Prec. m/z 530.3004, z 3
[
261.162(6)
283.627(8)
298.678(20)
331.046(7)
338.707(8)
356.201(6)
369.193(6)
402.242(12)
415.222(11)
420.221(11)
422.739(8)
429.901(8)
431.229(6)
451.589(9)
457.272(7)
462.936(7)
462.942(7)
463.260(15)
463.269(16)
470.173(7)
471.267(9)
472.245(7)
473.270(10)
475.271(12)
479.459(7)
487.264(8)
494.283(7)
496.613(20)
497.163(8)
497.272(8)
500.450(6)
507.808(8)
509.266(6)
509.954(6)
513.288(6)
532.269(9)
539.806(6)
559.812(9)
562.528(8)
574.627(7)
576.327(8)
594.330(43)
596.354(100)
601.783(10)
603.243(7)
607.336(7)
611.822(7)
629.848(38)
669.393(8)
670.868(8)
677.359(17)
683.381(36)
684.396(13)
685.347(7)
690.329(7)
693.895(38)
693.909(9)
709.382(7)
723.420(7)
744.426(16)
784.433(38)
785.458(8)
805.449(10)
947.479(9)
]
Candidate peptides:
1) TTKAAGFKTSPGRPLG: 0.99
Modified residues: none | Explained intensity: 50% | Protein match: UPF0461 protein C5orf24 homolog (Q80X32) | Species: Mus musculus | Neutral mass: 1587.879 Da
Fragment ions: y6 596.354, y12++ 594.330, y13++ 629.848, y14++ 693.895, y8 784.433, y7 683.381, y6++ 298.678, y15+++ 496.613, b7 677.359, y15++ 744.426, b5 473.270, b8 805.449, b10++ 497.272, y14+++ 462.936

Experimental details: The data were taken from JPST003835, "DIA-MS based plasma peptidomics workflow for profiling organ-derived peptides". The sample was taken from Mus musculus. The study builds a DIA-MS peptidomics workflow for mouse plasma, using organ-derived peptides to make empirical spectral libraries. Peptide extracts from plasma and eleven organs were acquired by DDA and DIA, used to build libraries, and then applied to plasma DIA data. Recorded for this sample: material: cerebellum; extract: endogenous peptide extract. Peptides analyzed as is, no protease digest. Source instrument: timsTOF HT.